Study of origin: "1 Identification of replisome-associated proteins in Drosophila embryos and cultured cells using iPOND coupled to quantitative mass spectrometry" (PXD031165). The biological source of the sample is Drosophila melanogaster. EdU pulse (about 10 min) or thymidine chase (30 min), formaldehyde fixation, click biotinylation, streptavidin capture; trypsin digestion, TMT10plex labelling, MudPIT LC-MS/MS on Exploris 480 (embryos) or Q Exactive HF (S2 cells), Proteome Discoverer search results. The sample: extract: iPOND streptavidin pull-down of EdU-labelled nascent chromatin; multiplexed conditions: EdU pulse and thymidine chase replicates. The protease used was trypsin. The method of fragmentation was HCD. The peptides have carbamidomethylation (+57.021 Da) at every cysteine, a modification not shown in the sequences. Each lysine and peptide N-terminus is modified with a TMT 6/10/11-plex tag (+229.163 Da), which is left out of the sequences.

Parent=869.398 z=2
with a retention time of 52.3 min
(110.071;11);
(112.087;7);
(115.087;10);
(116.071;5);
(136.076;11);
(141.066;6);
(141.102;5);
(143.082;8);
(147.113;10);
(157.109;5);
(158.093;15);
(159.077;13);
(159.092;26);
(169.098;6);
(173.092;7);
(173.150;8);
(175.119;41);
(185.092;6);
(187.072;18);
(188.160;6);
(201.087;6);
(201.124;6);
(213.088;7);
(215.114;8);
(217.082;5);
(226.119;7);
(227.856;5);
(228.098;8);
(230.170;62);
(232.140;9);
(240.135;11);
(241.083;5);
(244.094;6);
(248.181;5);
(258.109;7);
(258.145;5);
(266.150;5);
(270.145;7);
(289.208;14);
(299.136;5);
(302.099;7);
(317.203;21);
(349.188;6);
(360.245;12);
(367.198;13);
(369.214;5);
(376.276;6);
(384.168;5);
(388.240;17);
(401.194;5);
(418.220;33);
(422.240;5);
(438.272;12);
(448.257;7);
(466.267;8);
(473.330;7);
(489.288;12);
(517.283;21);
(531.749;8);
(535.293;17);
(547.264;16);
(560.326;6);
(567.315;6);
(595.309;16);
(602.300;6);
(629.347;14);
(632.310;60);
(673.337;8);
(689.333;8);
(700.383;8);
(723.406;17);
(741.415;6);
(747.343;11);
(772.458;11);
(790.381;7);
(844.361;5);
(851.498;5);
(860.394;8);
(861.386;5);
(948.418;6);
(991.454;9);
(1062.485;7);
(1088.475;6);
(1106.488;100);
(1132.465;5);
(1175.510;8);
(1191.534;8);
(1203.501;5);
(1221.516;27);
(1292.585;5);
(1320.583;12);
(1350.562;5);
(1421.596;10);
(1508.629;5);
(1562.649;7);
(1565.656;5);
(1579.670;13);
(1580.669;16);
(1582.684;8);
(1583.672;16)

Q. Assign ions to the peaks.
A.
ion	m/z
y1	175.119
y2	232.140
y3	418.220
y4	547.264
y6	747.343
y7	861.386
y8	948.418
y10	1106.488
y11	1221.516
y12	1350.562
y13	1421.596
b1	317.203
b2	388.240
b3	517.283
b4	632.310
b5	689.333
b6	790.381
b8	991.454
b9	1062.485
b10	1191.534
b11	1320.583
y1-18	157.109
y1-17	158.093
y2-17	215.114
y3-17	401.194
y7-17	844.361
y10-18	1088.475
y11-18	1203.501
a1	289.208
a2	360.245
a3	489.288
a11	1292.585
precursor-18^2	860.394
internal GT-18	141.066
internal GT	159.077
internal AE-28	173.092
internal AE	201.087
internal EN[+0.9840]G	302.099
R-17 immonium	112.087
W immonium	159.092
intact tag	230.170

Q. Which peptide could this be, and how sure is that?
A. {"SAEN[+0.9840]GTSNAEEWGR": "almost certain"}

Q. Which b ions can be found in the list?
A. b1, b2, b3, b4, b5, b6, b8, b9, b10 and b11.

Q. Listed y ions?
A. y1, y2, y3, y4, y6, y7, y8, y10, y11, y12 and y13.

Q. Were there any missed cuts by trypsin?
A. It has none.

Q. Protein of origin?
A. dynamin GTPase (Drp1, Q8IHG0), residues 79 to 92.